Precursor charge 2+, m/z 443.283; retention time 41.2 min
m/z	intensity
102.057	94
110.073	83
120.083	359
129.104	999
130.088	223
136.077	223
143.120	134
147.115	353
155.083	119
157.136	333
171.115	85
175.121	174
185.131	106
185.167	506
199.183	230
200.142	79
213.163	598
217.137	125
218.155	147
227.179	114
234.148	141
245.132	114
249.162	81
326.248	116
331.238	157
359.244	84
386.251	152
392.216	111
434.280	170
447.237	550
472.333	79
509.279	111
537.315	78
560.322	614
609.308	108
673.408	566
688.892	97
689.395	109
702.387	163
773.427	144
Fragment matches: y(1) +R 175.12, y(5) 447.24, y(6) +I 560.32, y(7) +I 673.41, b(2) +VL 213.16, b(3) +I 326.25, a(2) 185.17, parent-H2O 2+ 434.28
Candidate: VLIIGSGAR
Est. probability: 99%
Other candidates: n/a
Formula: C39H72N12O11; Calculated monoisotopic mass: 884.5444 Da; Share of listed intensity explained: 37%; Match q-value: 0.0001; Residues the ladder does not order: V1-L2, G5-A8

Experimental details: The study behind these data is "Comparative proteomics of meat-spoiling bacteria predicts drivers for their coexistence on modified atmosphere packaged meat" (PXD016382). Cleavage enzyme: trypsin. For these measurements the instrument was Q Exactive HF-X and fragmentation was done by HCD.